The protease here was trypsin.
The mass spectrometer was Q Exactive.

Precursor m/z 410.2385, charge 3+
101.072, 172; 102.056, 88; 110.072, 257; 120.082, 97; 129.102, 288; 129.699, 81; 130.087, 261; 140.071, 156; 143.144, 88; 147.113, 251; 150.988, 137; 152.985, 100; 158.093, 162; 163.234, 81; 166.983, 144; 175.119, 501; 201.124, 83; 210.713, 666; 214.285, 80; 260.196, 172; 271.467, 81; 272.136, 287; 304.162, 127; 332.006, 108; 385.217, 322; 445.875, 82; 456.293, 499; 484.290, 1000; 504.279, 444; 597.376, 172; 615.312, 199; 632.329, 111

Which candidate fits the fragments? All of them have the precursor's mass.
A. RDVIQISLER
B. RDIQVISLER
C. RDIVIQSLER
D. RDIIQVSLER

RDIVIQSLER, labeled C.

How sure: 99%
Fragment ions: b4+ = 484.290, y1+ = 175.119, a4+ = 456.293, y4+ = 504.279, b3+ = 385.217, b2+ = 272.136, y5-NH3+ = 615.312, imm(Q) = 101.072, b5+ = 597.376, y1-NH3+ = 158.093, y2+ = 304.162, imm(E) = 102.056, int SL = 201.124